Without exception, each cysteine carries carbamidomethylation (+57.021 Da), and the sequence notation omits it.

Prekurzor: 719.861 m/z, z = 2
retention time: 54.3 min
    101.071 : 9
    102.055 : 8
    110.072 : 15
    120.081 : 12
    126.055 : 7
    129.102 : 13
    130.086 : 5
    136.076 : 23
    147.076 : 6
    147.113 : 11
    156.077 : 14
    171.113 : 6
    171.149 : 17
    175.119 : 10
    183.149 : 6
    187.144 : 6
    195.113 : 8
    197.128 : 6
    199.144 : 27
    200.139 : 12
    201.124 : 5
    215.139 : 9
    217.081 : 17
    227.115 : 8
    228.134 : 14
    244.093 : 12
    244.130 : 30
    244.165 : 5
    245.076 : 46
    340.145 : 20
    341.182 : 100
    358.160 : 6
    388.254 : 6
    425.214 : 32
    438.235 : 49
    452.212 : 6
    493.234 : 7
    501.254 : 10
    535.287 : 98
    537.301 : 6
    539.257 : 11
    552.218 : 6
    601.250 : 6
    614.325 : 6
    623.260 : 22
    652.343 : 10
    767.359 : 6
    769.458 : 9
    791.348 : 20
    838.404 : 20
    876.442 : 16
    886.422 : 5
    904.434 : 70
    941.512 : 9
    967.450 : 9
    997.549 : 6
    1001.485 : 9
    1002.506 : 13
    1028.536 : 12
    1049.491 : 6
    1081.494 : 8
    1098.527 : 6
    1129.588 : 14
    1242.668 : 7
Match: AMHPDAPALPPPPQ, secure
Calculated monoisotopic mass: 1437.7075 Da | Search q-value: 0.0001 | Protein match: Proteasome subunit beta (GL50803_0012949, A8BS68) | Species: Giardia intestinalis | Observed mass: 1437.707 Da | Order not shown by the fragments: A1-H3, P4-D5, P7-A8
Labelled peaks:
101.071 imm(Q)
110.072 imm(H)
147.076 y1
195.113 int PP
244.130 y2
340.145 b3
341.182 y3
438.235 y4
452.212 int PDAPA
501.254 b10^2+
535.287 y5
552.218 b5
623.260 b6
791.348 b8
876.442 a9
886.422 b9-H2O
904.434 b9
1001.485 b10
1098.527 b11

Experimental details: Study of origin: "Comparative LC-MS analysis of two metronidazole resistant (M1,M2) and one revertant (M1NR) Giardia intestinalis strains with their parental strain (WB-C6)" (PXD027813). The origin of the sample is Giardia lamblia ATCC 50803. The protease here was trypsin. The fragmentation method was HCD, and the measurements were made on Q Exactive Plus.